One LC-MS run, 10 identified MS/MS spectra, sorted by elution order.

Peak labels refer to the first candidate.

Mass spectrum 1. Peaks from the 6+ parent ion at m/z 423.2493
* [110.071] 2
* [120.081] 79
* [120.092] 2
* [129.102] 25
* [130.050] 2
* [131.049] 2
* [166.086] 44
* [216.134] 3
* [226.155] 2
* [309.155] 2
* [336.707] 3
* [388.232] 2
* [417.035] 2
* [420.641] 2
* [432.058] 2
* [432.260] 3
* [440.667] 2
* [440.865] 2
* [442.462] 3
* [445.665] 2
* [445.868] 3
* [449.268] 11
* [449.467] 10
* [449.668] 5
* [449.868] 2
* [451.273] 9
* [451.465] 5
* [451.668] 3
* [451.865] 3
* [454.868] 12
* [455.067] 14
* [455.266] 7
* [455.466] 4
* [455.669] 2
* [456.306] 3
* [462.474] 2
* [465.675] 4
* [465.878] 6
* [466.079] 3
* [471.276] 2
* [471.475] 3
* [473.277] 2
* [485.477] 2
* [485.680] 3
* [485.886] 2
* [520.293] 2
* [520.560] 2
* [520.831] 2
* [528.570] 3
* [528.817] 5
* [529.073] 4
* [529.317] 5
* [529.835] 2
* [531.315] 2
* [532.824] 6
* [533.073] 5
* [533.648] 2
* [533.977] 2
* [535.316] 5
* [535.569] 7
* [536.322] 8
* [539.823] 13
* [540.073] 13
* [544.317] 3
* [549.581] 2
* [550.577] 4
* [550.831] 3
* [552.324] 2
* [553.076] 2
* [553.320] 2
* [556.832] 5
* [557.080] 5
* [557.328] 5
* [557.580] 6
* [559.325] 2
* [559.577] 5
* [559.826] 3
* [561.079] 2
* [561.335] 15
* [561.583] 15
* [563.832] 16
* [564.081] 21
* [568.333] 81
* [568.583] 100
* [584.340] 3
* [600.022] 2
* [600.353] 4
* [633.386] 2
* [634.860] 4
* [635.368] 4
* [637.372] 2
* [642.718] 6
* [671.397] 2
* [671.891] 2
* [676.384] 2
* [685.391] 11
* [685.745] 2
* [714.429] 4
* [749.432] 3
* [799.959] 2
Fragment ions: 166.09 y1, 130.05 b1, 473.28 b4, 544.32 b5, 336.71 b6++, 451.27 b8++, 552.32 b10++, 455.27 b4-H2O, 120.08 F immonium
Putative IDs: {"[Acetyl]-SSKKAKTKTTKKRPQRATSNVF": "90%"}

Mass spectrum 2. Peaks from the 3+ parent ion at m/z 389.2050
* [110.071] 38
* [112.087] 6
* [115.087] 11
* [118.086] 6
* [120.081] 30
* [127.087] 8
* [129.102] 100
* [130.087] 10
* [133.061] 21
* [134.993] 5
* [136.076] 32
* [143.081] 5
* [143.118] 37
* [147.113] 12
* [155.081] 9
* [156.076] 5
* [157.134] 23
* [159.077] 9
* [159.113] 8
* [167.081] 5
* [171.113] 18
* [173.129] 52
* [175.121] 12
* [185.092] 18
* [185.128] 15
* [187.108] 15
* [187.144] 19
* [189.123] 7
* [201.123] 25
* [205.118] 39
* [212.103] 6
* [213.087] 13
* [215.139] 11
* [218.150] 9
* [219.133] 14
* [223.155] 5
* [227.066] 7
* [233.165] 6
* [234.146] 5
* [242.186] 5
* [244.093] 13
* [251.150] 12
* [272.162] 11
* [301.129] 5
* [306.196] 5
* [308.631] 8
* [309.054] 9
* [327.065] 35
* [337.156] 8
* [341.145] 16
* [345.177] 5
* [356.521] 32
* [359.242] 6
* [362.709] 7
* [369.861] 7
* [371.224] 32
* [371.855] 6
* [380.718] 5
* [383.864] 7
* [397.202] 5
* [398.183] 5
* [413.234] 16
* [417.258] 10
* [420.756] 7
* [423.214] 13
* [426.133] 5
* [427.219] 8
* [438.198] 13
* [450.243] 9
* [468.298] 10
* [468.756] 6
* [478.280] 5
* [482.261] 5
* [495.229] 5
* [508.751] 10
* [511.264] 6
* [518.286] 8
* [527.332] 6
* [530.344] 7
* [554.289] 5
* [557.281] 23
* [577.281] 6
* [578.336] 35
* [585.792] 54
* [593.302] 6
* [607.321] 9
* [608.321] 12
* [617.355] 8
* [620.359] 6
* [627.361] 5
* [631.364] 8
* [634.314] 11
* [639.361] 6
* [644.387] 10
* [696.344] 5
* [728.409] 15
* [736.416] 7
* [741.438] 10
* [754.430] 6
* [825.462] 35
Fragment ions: 218.15 y2, 728.41 y6, 825.46 y7, 413.23 y7++, 213.09 b2, 341.15 b3, 438.20 b4, 201.12 y2-NH3, 185.09 a2, 110.07 H immonium, 136.08 Y immonium
Putative IDs: {"PDQPPYHLKA": "99%"}

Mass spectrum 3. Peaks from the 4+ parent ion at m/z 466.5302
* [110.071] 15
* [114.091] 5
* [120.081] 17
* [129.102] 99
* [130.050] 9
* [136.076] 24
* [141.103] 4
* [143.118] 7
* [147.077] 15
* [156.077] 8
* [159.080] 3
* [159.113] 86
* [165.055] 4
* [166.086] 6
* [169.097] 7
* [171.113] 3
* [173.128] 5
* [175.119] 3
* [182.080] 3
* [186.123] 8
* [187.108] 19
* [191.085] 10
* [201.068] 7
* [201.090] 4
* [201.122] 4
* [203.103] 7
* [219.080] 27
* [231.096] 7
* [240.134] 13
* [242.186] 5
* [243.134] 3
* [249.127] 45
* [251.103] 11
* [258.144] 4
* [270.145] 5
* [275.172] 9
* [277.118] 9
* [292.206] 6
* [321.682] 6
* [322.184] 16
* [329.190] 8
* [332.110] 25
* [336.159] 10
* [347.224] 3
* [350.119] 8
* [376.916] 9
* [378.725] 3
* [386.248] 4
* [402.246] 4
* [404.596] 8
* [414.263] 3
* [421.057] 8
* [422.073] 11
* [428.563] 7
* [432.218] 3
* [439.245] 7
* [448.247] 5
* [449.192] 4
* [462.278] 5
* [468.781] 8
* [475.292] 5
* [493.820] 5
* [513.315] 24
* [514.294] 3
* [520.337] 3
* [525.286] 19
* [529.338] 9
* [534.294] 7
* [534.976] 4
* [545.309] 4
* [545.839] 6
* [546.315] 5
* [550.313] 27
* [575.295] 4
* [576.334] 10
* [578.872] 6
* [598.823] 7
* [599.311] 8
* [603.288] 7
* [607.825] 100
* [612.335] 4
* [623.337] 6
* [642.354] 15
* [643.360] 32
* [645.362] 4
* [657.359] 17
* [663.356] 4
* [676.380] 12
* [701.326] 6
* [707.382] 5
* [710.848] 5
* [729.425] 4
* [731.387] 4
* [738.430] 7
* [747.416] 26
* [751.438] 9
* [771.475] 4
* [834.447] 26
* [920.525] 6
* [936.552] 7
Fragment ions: 147.08 y1, 275.17 y2, 475.29 y4, 576.33 y5, 707.38 y6, 439.25 y8++, 612.34 y11++, 186.12 b2, 292.21 b5++, 493.82 b9++, 529.34 b10++, 578.87 b11++, 386.25 b11+++, 738.43 b14++, 130.05 y1-NH3, 258.14 y2-NH3, 169.10 b2-NH3, 347.22 b7-H2O++, 520.34 b10-H2O++, 729.43 b14-H2O++, 462.28 parent-NH3++++, 120.08 F immonium
Putative IDs: {"GKRLKGAFKAVMTSIKQ": "90%"}

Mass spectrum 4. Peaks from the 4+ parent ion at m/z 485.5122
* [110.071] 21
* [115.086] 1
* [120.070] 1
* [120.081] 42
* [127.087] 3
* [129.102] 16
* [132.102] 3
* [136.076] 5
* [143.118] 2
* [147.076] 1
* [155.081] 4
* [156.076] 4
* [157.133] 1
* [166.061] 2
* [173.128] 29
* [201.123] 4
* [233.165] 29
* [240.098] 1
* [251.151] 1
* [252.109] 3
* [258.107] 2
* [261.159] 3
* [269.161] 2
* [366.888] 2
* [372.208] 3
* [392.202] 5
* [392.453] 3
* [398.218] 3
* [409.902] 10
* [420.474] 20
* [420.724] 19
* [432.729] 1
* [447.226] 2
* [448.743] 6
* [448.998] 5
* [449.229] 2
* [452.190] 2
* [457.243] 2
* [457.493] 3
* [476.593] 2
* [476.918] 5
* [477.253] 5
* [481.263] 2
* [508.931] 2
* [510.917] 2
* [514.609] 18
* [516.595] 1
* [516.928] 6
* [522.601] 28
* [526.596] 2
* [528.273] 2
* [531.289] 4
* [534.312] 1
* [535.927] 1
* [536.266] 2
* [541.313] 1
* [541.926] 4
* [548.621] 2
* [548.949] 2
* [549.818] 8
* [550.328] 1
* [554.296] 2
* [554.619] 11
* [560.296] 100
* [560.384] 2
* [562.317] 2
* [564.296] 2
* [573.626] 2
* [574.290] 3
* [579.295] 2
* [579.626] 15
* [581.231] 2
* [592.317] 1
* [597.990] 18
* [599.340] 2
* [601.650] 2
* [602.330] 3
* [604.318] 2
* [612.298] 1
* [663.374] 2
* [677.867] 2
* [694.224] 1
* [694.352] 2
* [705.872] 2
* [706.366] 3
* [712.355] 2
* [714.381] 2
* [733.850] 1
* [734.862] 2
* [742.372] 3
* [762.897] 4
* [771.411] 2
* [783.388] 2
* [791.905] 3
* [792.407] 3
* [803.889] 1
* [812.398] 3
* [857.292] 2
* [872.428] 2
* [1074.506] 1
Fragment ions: 132.10 y1, 531.29 y5, 602.33 y6, 366.89 y10+++, 409.90 y11+++, 714.38 y13++, 476.59 y13+++, 771.41 y14++, 514.61 y14+++, 560.30 y15+++, 420.47 y15++++, 597.99 y16+++, 448.74 y16++++, 261.16 b2, 398.22 b3, 457.24 y4-NH3, 541.31 y10-NH3++, 705.87 y13-NH3++, 762.90 y14-NH3++, 233.17 a2, 251.15 int. IH, 252.11 int. HN, 452.19 int. HNAE, 110.07 H immonium, 120.08 F immonium, 420.72 y15++++ 13C, 449.00 y16++++ 13C
Putative IDs: {"FIHNAEERRALAGARDL": "99%"}

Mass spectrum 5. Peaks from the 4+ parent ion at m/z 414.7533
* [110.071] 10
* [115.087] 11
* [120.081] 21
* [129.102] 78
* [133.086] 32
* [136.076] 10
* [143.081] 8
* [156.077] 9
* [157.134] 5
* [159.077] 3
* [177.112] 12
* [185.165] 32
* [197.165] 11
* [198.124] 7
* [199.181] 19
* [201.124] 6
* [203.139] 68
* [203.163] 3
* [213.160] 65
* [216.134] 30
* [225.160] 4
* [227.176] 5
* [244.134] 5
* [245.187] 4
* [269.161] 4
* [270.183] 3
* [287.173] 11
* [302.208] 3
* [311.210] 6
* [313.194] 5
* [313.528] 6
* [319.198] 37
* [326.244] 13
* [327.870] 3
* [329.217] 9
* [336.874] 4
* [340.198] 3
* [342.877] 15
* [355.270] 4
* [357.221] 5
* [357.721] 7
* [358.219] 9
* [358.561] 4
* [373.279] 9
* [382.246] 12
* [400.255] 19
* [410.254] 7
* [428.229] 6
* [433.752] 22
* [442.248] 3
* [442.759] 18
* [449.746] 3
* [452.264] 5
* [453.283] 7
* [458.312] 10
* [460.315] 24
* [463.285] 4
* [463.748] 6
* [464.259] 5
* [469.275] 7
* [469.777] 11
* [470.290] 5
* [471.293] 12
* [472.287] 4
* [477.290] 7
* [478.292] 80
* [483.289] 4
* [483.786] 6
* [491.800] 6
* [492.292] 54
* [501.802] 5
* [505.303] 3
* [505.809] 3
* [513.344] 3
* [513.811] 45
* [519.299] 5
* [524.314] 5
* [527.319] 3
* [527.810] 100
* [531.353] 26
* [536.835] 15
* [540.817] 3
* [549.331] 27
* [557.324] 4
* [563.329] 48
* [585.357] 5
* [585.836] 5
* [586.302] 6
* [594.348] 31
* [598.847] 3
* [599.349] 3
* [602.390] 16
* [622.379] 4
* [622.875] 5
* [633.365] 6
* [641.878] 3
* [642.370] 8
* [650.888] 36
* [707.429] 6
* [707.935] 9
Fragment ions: 245.19 y2, 373.28 y3, 460.32 y4, 531.35 y5, 602.39 y6, 442.76 b7++, 492.29 b8++, 527.81 b9++, 563.33 b10++, 598.85 b11++, 642.37 b12++, 227.18 y2-H2O, 355.27 y3-H2O, 513.34 y5-H2O, 585.36 y6-NH3, 478.29 y10-NH3++, 433.75 b7-H2O++, 483.29 b8-H2O++, 483.79 b8-NH3++, 519.30 b9-NH3++, 633.37 b12-H2O++, 410.25 parent-H2O++++, 269.16 int. ASK-H2O, 287.17 int. ASK, 311.21 int. SKL-H2O, 329.22 int. SKL, 400.26 int. ASKL, 599.35 b11++ 13C
Putative IDs: {"RNKERISVAAASKLL": "99%"}

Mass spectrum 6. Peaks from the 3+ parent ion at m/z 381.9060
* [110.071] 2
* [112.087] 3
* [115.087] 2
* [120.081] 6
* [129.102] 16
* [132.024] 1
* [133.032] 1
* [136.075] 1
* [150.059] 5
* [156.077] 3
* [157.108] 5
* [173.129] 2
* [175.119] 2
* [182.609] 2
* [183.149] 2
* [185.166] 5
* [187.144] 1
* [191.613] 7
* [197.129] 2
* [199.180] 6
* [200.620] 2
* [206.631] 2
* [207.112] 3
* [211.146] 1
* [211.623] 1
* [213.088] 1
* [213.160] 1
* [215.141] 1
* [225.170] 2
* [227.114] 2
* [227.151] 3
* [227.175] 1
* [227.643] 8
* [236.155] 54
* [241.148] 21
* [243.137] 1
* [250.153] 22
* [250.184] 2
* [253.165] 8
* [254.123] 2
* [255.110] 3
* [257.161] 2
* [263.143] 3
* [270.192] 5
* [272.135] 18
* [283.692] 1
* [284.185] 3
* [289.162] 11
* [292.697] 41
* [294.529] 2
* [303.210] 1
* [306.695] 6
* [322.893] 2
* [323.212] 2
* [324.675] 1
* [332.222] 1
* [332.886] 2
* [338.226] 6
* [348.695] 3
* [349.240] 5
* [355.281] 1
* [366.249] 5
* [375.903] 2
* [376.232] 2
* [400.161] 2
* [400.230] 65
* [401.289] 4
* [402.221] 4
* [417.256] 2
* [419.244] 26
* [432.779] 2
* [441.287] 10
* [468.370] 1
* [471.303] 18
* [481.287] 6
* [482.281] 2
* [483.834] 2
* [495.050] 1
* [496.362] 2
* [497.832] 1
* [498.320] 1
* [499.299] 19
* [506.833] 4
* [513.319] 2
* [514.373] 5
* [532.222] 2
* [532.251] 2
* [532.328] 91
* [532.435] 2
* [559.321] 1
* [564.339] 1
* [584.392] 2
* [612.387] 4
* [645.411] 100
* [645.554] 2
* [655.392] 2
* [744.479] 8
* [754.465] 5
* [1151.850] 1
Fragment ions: 150.06 y1, 263.14 y2, 419.24 y3, 532.33 y4, 645.41 y5, 323.21 y5++, 744.48 y6, 272.14 b2, 400.23 b3, 200.62 b3++, 499.30 b4, 250.15 b4++, 612.39 b5, 306.70 b5++, 441.29 b7++, 497.83 b8++, 402.22 y3-NH3, 254.12 b2-H2O, 255.11 b2-NH3, 191.61 b3-H2O++, 481.29 b4-H2O, 241.15 b4-H2O++, 432.78 b7-NH3++, 471.30 a4, 584.39 a5, 375.90 parent-H2O+++, 376.23 parent-NH3+++, 185.17 int. VL-CO, 199.18 int. LI-CO, 213.16 int. VL, 227.18 int. LI, 270.19 int. IR, 496.36 int. LIRI, 112.09 R-NH3 immonium
Putative IDs: {"RDKVLIRIM": "99%"}

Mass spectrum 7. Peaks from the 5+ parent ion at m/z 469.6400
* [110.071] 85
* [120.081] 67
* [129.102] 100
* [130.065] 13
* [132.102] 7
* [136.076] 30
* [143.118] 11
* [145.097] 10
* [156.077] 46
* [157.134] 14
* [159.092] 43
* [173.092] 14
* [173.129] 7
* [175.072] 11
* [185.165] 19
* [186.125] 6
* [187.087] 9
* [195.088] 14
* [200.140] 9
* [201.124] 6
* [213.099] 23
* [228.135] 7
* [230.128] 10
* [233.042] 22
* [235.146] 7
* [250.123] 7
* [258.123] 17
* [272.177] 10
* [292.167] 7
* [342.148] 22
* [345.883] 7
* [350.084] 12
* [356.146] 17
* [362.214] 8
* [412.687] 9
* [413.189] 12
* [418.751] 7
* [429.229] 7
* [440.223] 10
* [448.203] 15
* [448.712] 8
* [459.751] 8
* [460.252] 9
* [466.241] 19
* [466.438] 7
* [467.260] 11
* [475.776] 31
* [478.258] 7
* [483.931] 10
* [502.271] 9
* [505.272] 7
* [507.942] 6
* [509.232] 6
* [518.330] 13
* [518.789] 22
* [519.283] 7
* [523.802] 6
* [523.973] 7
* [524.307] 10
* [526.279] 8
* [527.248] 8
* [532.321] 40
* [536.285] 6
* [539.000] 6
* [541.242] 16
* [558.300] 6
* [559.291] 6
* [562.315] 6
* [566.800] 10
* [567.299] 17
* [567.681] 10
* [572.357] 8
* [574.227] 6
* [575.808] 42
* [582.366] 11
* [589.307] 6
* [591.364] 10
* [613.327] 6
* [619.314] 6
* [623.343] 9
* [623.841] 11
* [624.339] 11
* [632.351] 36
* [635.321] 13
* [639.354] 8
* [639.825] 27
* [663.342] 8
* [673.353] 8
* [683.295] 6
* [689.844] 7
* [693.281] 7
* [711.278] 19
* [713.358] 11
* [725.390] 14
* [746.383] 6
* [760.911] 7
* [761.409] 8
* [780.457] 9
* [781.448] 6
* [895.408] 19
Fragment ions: 156.08 y1, 213.10 y2, 440.22 y5, 518.79 y10++, 575.81 y11++, 632.35 y12++, 725.39 y13++, 483.93 y13+++, 760.91 y14++, 429.23 y19^5, 574.23 b5, 711.28 b6, 356.15 b6++, 412.69 b7++, 895.41 b8, 448.20 b8++, 541.24 b9++, 195.09 y2-H2O, 459.75 y9-NH3++, 566.80 y11-H2O++, 567.30 y11-NH3++, 623.34 y12-H2O++, 623.84 y12-NH3++, 693.28 b6-H2O, 175.07 a2, 683.30 a6, 466.24 parent-NH3^5, 200.14 int. IN-CO, 228.14 int. IN, 230.13 int. AW-CO, 258.12 int. AW, 110.07 H immonium, 120.08 F immonium, 159.09 W immonium, 460.25 y9-NH3++ 13C, 466.44 parent-NH3^5 13C, 624.34 y12-NH3++ 13C, 761.41 y14++ 13C
Putative IDs: {"DSHFSHLAWINTPRKNGGLGH": "99%"}

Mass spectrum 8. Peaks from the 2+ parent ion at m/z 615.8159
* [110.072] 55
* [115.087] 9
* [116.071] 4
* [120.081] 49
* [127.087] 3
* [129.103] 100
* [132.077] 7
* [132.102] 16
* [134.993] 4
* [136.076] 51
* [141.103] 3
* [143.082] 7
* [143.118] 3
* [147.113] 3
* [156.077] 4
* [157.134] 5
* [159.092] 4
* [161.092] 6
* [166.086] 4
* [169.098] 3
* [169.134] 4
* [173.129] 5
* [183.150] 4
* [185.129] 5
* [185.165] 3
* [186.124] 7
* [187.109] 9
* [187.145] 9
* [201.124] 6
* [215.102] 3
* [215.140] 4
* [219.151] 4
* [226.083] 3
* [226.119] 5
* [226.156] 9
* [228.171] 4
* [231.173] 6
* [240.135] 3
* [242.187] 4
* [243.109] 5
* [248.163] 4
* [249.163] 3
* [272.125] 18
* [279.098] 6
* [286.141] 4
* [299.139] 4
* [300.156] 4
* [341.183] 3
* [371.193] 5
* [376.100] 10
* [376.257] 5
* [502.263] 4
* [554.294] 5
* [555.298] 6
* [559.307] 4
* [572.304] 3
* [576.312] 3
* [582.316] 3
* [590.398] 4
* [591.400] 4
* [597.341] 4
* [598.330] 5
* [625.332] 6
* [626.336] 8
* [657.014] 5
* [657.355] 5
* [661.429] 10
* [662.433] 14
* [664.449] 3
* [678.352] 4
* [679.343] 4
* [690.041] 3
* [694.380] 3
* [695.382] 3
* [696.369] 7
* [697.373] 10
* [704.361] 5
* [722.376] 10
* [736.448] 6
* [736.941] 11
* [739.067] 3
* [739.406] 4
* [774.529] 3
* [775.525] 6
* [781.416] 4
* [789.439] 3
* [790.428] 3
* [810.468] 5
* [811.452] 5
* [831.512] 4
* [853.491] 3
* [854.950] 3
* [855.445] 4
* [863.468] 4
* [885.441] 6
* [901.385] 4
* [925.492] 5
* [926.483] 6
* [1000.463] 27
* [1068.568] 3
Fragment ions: 132.10 y1, 231.17 y2, 228.17 b2, 559.31 b5, 722.38 b6, 885.44 b7, 1000.46 b8, 704.36 b6-H2O, 694.38 a6, 136.08 Y immonium
Putative IDs: {"VKETTYYDVL": "99%"}

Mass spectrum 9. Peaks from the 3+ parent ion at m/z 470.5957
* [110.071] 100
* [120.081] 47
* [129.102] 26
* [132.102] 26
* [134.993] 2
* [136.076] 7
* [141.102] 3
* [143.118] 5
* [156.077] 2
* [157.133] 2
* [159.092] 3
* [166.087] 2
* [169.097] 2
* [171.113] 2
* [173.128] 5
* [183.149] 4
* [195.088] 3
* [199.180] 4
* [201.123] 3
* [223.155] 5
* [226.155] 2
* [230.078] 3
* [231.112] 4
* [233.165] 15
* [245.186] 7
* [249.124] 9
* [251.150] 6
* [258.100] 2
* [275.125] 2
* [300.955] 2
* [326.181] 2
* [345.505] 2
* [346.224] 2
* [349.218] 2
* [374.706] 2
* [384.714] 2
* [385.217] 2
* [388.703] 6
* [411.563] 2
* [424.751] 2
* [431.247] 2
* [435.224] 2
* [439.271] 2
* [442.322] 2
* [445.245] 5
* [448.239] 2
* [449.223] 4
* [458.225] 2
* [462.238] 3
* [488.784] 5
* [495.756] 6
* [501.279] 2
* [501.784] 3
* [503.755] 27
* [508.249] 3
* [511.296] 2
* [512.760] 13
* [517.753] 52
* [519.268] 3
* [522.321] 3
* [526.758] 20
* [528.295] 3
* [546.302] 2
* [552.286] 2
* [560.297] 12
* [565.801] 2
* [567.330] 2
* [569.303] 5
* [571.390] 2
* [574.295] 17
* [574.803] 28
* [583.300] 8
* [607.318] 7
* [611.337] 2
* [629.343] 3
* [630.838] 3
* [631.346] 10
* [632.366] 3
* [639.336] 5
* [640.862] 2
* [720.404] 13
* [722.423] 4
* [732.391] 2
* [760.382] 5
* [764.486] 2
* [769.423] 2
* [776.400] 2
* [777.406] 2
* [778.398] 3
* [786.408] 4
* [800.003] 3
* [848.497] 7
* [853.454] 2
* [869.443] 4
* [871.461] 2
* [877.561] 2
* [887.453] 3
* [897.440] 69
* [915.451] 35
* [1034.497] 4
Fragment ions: 132.10 y1, 245.19 y2, 567.33 y9++, 640.86 y10++, 546.30 b4, 778.40 b6, 915.45 b7, 458.23 b7++, 526.76 b8++, 583.30 b9++, 501.78 y8-H2O++, 528.30 b4-H2O, 629.34 b5-H2O, 760.38 b6-H2O, 897.44 b7-H2O, 449.22 b7-H2O++, 1034.50 b8-H2O, 517.75 b8-H2O++, 574.30 b9-H2O++, 630.84 b10-H2O++, 249.12 a2, 887.45 a7, 223.16 int. HL-CO, 251.15 int. HL, 275.13 int. HH, 110.07 H immonium, 120.08 F immonium
Putative IDs: {"EFLRTMHHLLL": "99%"}

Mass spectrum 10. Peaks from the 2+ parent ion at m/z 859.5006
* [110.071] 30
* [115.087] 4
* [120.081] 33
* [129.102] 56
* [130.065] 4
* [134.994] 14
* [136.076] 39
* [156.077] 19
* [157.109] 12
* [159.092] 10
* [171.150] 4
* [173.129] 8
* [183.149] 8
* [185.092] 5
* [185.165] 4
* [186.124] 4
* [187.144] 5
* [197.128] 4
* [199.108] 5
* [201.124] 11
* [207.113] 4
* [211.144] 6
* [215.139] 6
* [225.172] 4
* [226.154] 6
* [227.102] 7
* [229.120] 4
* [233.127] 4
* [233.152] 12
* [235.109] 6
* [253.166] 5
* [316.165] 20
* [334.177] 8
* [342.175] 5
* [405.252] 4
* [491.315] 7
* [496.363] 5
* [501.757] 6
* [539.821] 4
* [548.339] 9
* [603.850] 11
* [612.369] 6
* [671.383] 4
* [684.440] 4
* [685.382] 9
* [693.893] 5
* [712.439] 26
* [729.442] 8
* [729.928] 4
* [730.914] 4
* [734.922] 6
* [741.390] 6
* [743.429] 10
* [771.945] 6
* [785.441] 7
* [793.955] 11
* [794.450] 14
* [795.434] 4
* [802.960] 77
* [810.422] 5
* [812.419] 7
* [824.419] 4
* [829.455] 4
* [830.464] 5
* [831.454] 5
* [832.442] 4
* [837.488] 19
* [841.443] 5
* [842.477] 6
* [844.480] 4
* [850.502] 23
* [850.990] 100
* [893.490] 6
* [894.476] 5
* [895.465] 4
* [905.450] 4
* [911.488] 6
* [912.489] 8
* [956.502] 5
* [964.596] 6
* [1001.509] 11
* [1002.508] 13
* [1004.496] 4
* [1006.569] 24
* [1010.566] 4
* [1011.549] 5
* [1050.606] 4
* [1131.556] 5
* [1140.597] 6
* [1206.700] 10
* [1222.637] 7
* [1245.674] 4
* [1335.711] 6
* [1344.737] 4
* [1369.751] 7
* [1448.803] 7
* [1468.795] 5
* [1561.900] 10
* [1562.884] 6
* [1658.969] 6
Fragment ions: 233.15 y2, 893.49 y7, 1006.57 y8, 1222.64 y10, 1335.71 y11, 1448.80 y12, 1561.90 y13, 496.36 b4, 712.44 b6, 491.32 b8++, 548.34 b9++, 612.37 b10++, 693.89 b11++, 743.43 b12++, 793.96 b13++, 215.14 y2-H2O, 253.17 b2-NH3, 964.60 b8-NH3, 539.82 b9-NH3++, 1206.70 b10-NH3, 603.85 b10-NH3++, 1369.75 b11-NH3, 685.38 b11-NH3++, 734.92 b12-NH3++, 785.44 b13-NH3++, 684.44 a6, 850.50 parent-H2O++, 850.99 parent-NH3++, 136.08 Y immonium, 794.45 b13++ 13C
Putative IDs: {"RLIISELRNQYVTL": "99%"}
Probably co-isolated: FSVVPSPKVSDTVVEPYNATLSVH [z=3] - 156.08 y1, 235.11 b2, 334.18 b3, 342.18 y3, 741.39 y7, 842.48 b8, 1001.51 y9

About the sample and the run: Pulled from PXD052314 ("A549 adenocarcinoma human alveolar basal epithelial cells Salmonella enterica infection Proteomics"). The study's record names Escherichia coli and Homo sapiens. The sample: strain: A549; material: cells. The peptides were measured without protease digestion. Peptides were fragmented with HCD and the spectra were recorded on Orbitrap Exploris 480.